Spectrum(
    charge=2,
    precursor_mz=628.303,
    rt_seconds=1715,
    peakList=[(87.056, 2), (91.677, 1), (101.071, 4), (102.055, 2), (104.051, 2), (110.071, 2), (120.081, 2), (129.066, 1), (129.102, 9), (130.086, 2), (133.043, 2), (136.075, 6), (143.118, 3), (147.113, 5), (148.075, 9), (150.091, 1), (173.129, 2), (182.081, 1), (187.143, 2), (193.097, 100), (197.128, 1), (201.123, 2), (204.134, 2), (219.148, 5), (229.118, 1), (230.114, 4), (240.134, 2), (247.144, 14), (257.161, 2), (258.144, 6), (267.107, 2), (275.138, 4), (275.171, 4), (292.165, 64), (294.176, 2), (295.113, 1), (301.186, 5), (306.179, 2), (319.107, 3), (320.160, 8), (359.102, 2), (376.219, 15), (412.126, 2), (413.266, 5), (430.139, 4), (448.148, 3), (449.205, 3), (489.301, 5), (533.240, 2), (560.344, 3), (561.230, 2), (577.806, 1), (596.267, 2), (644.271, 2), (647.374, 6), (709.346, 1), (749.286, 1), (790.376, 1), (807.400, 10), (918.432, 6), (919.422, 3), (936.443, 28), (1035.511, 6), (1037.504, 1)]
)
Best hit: [Carbamidomethyl]-YVEC[Carbamidomethyl]SALTQK
Estimated confidence: 0.85
Other contenders: anything else (prob. 0.15)
Molecular formula: C53H86N14O19S
Residues the ladder does not order: none
Peak annotations:
193.097	a1
292.165	a2
936.443	y8
376.219	y3
807.400	y7
129.102	y1-H2O
320.160	b2
918.432	y8-H2O
1035.511	y9
647.374	y6
258.144	y2-NH3
136.075	Imm-Y
147.113	y1
489.301	y4
230.114	int(TQ)
101.071	Imm-Q
275.171	y2
449.205	b3
560.344	y5
919.422	y8-NH3
319.107	int(C[Carbamidomethyl]SA)
448.148	int(EC[Carbamidomethyl]SA)
257.161	y2-H2O
130.086	y1-NH3
201.123	int(VE-CO)
133.043	Imm-C(cam)
102.055	Imm-E
749.286	b6-H2O
229.118	int(VE)
790.376	y7-NH3

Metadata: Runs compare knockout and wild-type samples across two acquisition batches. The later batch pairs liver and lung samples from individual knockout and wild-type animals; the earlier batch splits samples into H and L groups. Peptides were generated by digestion with trypsin. Which fragmentation method? HCD.